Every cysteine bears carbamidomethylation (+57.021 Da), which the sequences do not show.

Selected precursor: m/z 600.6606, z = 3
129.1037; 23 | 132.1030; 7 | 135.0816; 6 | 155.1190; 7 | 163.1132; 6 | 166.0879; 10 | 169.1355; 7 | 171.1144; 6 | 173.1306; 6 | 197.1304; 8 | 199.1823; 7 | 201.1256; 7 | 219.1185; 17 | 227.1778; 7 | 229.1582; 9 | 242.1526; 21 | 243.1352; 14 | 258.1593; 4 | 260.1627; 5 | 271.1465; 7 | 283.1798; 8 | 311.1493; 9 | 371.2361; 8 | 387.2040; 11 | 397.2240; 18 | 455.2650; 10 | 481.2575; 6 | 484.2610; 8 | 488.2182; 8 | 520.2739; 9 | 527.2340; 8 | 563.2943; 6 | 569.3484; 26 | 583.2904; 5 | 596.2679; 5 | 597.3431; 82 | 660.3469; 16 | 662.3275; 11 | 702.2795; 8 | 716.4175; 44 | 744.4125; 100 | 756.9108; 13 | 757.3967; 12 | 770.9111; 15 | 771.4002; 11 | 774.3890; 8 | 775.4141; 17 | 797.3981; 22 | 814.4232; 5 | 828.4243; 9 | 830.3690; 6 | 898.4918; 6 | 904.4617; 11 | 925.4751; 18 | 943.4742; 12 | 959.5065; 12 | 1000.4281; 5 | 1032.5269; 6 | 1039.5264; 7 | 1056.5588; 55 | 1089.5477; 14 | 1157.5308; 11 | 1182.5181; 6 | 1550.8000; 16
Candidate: TREPLFPGKDYVHQL
P(correct): 99%
PTMs: none
Theoretical neutral mass: 1798.9366 Da
Precursor mass error: +13.0 ppm
Explained intensity: 54%
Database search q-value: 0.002
Termini: one end was not made by the enzyme
Residues the ladder does not order: T1-R2, D10-V12
Ions assigned: 132.1030 = y1 +L; 260.1627 = y2 +Q; 397.2240 = y3 +H; 774.3890 = y6 +DYV; 959.5065 = y8 +GK; 1056.5588 = y9 +P; 258.1593 = b2 +TR; 387.2040 = b3 +E; 484.2610 = b4 +P; 597.3431 = b5 +L; 744.4125 = b6 +F; 898.4918 = b8 +PG; 770.9111 = b13(2+); 242.1526 = y2-H2O; 243.1352 = y2-NH3; 1039.5264 = y9-NH3; 520.2739 = y9-NH3(2+); 569.3484 = a5; 716.4175 = a6; 283.1798 = internal PGK; 660.3469 = internal PGKDYV

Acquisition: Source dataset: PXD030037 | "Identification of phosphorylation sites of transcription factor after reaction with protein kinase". Sample species: Malus domestica. Experimental condition: extract: in-gel chymotrypsin digest. The peptides come from proteins digested with chymotrypsin. The experiment used Q Exactive as its mass spectrometer.